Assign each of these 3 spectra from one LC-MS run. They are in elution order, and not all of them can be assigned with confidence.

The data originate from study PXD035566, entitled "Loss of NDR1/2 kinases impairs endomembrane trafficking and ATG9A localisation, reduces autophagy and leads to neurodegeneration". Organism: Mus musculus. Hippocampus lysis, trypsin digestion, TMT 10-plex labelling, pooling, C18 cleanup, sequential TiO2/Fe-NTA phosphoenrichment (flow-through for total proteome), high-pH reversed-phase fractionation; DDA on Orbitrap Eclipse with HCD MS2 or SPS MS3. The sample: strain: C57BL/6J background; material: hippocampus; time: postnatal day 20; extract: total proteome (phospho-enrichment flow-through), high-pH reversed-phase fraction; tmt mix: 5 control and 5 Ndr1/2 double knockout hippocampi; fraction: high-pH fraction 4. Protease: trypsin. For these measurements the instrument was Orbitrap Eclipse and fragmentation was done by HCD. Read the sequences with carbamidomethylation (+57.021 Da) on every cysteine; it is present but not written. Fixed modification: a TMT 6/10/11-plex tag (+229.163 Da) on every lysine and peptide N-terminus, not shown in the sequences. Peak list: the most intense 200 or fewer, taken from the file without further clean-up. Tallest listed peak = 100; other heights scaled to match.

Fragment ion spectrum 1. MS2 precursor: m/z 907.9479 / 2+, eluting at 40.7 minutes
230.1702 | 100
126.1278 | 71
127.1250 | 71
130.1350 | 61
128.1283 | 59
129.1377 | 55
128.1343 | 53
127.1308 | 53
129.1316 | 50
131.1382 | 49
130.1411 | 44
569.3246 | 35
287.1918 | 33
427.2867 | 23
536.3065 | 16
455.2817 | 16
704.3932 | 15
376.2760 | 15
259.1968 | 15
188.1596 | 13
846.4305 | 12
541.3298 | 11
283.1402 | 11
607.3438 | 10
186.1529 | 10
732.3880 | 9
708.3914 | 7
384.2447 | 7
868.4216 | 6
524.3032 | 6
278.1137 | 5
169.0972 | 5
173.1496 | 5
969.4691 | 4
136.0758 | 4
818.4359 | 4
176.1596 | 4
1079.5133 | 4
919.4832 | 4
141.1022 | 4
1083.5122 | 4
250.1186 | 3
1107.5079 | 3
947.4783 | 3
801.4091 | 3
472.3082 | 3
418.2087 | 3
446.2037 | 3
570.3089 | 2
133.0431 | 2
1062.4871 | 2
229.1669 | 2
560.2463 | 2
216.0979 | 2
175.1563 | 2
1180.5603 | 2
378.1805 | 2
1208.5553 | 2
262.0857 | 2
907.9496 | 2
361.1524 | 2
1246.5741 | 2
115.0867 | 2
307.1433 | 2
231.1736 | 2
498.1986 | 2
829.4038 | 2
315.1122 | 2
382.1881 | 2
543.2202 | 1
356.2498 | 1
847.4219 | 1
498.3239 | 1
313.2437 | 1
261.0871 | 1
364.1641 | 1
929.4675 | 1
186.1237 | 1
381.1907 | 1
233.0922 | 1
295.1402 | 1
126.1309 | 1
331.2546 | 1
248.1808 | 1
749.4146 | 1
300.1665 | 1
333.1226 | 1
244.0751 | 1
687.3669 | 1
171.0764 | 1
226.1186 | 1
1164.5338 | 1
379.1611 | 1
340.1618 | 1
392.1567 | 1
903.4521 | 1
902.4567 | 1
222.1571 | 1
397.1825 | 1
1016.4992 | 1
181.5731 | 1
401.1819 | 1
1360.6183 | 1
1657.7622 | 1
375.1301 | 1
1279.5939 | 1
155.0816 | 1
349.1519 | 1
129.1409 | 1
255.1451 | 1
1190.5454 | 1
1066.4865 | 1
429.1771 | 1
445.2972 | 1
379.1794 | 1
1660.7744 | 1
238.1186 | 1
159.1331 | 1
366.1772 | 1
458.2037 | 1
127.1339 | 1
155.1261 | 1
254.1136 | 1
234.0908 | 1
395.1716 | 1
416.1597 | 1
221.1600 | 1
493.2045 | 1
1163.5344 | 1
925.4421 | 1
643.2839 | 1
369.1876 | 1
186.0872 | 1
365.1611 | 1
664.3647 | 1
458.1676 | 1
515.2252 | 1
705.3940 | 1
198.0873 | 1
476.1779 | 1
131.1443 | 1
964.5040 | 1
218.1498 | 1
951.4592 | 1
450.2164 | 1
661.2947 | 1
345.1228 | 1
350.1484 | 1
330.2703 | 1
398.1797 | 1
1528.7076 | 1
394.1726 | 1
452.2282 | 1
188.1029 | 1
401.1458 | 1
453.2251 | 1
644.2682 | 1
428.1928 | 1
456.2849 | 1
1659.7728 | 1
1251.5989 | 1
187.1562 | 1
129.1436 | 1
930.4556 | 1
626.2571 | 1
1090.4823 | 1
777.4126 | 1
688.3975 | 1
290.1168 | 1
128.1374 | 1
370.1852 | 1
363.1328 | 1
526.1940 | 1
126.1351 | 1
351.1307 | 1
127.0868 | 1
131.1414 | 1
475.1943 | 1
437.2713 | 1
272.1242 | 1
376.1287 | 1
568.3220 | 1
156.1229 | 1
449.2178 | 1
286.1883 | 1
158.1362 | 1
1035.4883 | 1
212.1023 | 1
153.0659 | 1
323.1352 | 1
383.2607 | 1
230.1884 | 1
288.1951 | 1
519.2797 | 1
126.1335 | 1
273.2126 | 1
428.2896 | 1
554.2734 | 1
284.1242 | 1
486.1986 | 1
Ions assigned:
126.1278	tag reporter
126.1309	tag reporter
126.1335	tag reporter
126.1351	tag reporter
127.1250	tag reporter
127.1308	tag reporter
127.1339	tag reporter
128.1283	tag reporter
128.1343	tag reporter
128.1374	tag reporter
129.1316	tag reporter
129.1377	tag reporter
129.1409	tag reporter
129.1436	tag reporter
130.1350	tag reporter
130.1411	tag reporter
131.1382	tag reporter
131.1414	tag reporter
131.1443	tag reporter
133.0431	C(cam) immonium
136.0758	Y immonium
141.1022	int. PA-CO
169.0972	int. PA
186.0872	int. AN
188.1029	int. NT-CO
198.0873	int. NT-H2O
216.0979	int. NT
230.1702	whole tag
231.1736	whole tag isotope
234.0908	int. TC-CO
244.0751	int. TC-H2O
250.1186	int. NY-CO
259.1968	a(1)
262.0857	int. TC
278.1137	int. NY
283.1402	int. PAN
287.1918	b(1)
288.1951	b(1) isotope
315.1122	int. CTA-H2O
333.1226	int. CTA
345.1228	int. TCT-H2O
349.1519	int. ANY
356.2498	a(2)
361.1524	int. YNT-H2O
363.1328	int. TCT
376.1287	int. NTC
376.2760	y(1)
379.1611	int. YNT
384.2447	b(2)
392.1567	int. NYN
427.2867	a(3)
428.2896	a(3) isotope
437.2713	b(3)-H2O
446.2037	int. PANY
455.2817	b(3)
456.2849	b(3) isotope
493.2045	int. NYNT
519.2797	y(2)-NH3
536.3065	y(2)
541.3298	a(4)
560.2463	int. PANYN
569.3246	b(4)
607.3438	y(3)
661.2947	int. PANYNT
704.3932	a(5)
705.3940	a(5) isotope
708.3914	y(4)
732.3880	b(5)
818.4359	a(6)
829.4038	b(6)-NH3
846.4305	b(6)
868.4216	y(5)
907.9496	parent++
919.4832	a(7)
929.4675	b(7)-H2O
930.4556	b(7)-NH3
947.4783	b(7)
951.4592	y(6)-H2O
969.4691	y(6)
1066.4865	y(7)-NH3
1079.5133	a(8)
1083.5122	y(7)
1090.4823	b(8)-NH3
1107.5079	b(8)
1180.5603	a(9)
1190.5454	b(9)-H2O
1208.5553	b(9)
1246.5741	y(8)
1251.5989	a(10)
1279.5939	b(10)
1360.6183	y(9)
1528.7076	y(11)
Suggested sequence: GPANYNTCTACK
Estimated confidence: 99%
Chemical formula: C70[13C]8H125N19[15N]2O24S2
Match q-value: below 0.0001

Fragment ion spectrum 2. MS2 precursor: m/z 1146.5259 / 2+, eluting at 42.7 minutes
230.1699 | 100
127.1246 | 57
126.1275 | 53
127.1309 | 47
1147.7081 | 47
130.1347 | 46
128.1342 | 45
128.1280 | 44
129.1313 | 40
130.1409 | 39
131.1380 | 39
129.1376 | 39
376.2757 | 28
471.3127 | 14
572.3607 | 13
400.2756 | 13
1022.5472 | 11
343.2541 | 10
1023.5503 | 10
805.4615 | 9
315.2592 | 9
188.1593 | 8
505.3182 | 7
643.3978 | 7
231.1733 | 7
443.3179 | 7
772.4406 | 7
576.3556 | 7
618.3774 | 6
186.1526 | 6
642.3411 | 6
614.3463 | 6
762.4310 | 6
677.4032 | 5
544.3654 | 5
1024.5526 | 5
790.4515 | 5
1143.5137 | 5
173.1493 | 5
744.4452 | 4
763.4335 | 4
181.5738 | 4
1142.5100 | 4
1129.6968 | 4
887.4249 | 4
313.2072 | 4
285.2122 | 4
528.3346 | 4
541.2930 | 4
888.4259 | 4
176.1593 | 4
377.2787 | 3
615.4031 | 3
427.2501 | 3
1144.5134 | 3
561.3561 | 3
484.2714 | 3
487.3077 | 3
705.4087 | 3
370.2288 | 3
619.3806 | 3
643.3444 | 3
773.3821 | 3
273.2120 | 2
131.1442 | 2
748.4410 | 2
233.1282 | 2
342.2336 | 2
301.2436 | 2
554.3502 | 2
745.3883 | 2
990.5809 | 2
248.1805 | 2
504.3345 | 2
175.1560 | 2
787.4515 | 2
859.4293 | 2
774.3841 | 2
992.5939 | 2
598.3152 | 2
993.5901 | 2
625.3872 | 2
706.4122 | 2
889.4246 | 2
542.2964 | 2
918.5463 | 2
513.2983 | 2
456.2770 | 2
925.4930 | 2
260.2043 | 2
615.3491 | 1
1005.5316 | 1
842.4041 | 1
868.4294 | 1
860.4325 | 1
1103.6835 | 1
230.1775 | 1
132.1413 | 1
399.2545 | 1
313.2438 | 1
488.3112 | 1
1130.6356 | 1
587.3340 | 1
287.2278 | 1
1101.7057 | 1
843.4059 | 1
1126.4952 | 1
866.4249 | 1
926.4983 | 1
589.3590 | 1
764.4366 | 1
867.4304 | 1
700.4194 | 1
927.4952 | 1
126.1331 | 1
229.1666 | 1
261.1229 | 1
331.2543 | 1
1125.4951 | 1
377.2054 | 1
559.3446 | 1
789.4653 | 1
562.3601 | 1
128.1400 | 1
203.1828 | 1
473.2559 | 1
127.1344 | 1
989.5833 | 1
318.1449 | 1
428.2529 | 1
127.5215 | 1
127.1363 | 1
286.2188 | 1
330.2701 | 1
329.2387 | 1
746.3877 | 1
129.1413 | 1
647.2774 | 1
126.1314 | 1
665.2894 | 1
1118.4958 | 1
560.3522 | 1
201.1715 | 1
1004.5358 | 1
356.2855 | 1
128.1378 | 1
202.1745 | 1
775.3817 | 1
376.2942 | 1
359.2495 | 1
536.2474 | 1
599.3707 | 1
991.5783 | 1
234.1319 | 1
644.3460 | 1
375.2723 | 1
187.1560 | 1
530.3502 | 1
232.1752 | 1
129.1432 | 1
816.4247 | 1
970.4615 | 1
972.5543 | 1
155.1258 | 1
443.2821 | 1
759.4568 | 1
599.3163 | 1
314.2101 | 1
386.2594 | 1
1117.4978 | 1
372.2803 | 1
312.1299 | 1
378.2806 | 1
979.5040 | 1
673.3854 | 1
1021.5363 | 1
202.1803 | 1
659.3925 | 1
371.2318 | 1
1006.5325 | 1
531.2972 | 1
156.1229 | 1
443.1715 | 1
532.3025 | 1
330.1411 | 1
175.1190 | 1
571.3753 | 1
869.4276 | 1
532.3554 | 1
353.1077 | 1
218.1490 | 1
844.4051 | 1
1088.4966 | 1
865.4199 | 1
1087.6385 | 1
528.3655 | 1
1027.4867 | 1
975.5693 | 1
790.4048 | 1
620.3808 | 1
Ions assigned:
126.1275	tag reporter
126.1314	tag reporter
126.1331	tag reporter
127.1246	tag reporter
127.1309	tag reporter
127.1344	tag reporter
127.1363	tag reporter
128.1280	tag reporter
128.1342	tag reporter
128.1378	tag reporter
128.1400	tag reporter
129.1313	tag reporter
129.1376	tag reporter
129.1413	tag reporter
129.1432	tag reporter
130.1347	tag reporter
130.1409	tag reporter
131.1380	tag reporter
131.1442	tag reporter
132.1413	tag reporter isotope
230.1699	whole tag
231.1733	whole tag isotope
232.1752	whole tag 2nd isotope
359.2495	y(1)-NH3
370.2288	b(2)-CH4SO
371.2318	b(2)-CH4SO isotope
376.2757	y(1)
377.2054	b(1)
377.2787	y(1) isotope
378.2806	y(1) 2nd isotope
427.2501	b(3)-CH4SO
428.2529	b(3)-CH4SO isotope
484.2714	b(4)-CH4SO
487.3077	y(2)-NH3
488.3112	y(2)-NH3 isotope
504.3345	y(2)
541.2930	b(5)-CH4SO
542.2964	b(5)-CH4SO isotope
561.3561	y(3)
562.3601	y(3) isotope
618.3774	y(4)
619.3806	y(4) isotope
620.3808	y(4) 2nd isotope
642.3411	b(6)-CH4SO
643.3444	b(6)-CH4SO isotope
644.3460	b(6)-CH4SO 2nd isotope
705.4087	y(5)
706.4122	y(5) isotope
762.4310	y(6)
763.4335	y(6) isotope
764.4366	y(6) 2nd isotope
925.4930	y(7)
926.4983	y(7) isotope
927.4952	y(7) 2nd isotope
1004.5358	y(8)-H2O
1022.5472	y(8)
1023.5503	y(8) isotope
1024.5526	y(8) 2nd isotope
Suggested sequence: M[Oxidation]GGGGTM[Oxidation]NMGDPYGSGGQK
Estimated confidence: 45%
Could also be: M[Oxidation]GGGGTMNM[Oxidation]GDPYGSGGQK (prob. 40%); anything else (prob. 15%)
Localization is not certain.

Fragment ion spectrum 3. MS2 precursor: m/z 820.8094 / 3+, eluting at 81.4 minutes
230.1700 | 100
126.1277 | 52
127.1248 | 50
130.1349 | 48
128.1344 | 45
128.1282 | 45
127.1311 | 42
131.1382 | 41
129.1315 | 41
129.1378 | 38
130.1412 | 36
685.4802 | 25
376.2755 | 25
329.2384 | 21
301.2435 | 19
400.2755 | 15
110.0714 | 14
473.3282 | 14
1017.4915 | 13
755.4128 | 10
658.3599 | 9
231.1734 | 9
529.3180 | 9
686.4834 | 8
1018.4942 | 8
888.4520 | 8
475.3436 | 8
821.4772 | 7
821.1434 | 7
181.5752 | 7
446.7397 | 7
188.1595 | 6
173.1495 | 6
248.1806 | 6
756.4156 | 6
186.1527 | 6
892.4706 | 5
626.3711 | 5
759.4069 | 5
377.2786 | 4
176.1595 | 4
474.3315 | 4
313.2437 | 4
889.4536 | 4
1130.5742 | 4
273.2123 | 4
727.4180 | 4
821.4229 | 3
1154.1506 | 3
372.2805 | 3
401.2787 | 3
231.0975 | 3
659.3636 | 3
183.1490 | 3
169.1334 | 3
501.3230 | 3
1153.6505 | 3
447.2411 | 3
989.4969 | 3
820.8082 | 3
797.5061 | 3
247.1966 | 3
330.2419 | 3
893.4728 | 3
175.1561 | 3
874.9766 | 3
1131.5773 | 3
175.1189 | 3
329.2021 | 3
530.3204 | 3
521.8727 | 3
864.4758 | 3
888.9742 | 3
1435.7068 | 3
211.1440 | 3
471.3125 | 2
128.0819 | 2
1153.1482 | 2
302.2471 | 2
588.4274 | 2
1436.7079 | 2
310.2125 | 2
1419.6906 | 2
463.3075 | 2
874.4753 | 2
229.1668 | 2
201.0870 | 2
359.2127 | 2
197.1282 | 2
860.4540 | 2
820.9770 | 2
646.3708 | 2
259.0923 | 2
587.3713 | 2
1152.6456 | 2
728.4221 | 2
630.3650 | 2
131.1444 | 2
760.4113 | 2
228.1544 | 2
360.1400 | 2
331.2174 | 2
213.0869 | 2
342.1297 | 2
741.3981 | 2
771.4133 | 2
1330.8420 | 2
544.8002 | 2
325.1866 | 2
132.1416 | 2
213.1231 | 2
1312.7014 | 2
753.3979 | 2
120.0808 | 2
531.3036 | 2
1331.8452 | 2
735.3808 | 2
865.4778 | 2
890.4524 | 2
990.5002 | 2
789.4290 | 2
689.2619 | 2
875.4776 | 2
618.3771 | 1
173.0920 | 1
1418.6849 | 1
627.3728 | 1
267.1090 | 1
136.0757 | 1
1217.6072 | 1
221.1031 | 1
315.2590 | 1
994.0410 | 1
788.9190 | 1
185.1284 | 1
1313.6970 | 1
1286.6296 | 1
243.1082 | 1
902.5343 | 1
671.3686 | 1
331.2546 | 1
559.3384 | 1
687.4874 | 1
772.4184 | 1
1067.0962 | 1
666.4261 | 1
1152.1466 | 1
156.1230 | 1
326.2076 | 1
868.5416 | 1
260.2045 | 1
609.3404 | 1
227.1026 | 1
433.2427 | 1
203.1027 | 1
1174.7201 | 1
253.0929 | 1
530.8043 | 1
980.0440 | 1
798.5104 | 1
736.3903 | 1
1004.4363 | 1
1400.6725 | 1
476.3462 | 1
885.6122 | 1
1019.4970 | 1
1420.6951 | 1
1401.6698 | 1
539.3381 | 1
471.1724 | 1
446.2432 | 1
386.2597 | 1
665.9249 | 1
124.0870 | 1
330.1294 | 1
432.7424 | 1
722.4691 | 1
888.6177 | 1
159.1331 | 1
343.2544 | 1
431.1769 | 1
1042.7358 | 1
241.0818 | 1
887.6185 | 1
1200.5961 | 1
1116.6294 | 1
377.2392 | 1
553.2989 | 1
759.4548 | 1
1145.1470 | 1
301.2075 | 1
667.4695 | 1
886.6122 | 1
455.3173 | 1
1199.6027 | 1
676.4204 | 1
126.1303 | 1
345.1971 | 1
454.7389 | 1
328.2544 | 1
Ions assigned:
126.1277	tag reporter
126.1303	tag reporter
127.1248	tag reporter
127.1311	tag reporter
128.1282	tag reporter
128.1344	tag reporter
129.1315	tag reporter
129.1378	tag reporter
130.1349	tag reporter
130.1412	tag reporter
131.1382	tag reporter
131.1444	tag reporter
132.1416	tag reporter isotope
230.1700	whole tag
231.1734	whole tag isotope
301.2435	a(1)
302.2471	a(1) isotope
310.2125	int. PLV
329.2384	b(1)
330.1294	int. AEE
330.2419	b(1) isotope
342.1297	int. EET-H2O
360.1400	int. EET
372.2805	a(2)
376.2755	y(1)
377.2786	y(1) isotope
400.2755	b(2)
401.2787	b(2) isotope
431.1769	int. AEET
475.3436	y(2)
476.3462	y(2) isotope
501.3230	a(3)
521.8727	y(5)++
529.3180	b(3)
530.3204	b(3) isotope
559.3384	int. SNK
588.4274	y(3)
630.3650	a(4)
646.3708	int. SSNK
658.3599	b(4)
659.3636	b(4) isotope
665.9249	y(8)++
666.4261	y(8)++ isotope
667.4695	y(4)-H2O
685.4802	y(4)
686.4834	y(4) isotope
687.4874	y(4) 2nd isotope
722.4691	y(9)++
741.3981	b(5)-H2O
759.4069	b(5)
760.4113	b(5) isotope
820.8082	parent+++
821.1434	parent+++ isotope
821.4772	parent+++ 2nd isotope
860.4540	a(6)
888.4520	b(6)
889.4536	b(6) isotope
890.4524	b(6) 2nd isotope
989.4969	a(7)
990.5002	a(7) isotope
1017.4915	b(7)
1018.4942	b(7) isotope
1019.4970	b(7) 2nd isotope
1042.7358	y(5)
1130.5742	b(8)
1131.5773	b(8) isotope
1199.6027	b(9)-H2O
1200.5961	b(9)-H2O isotope
1217.6072	b(9)
1286.6296	b(10)-H2O
1330.8420	y(8)
1331.8452	y(8) isotope
1400.6725	b(11)-H2O
1401.6698	b(11)-H2O isotope
1418.6849	b(11)
1419.6906	b(11) isotope
1420.6951	b(11) 2nd isotope
Suggested sequence: VAEETEEISSNKPLVK
Estimated confidence: 99%
Chemical formula: C100[13C]12H189N22[15N]3O35
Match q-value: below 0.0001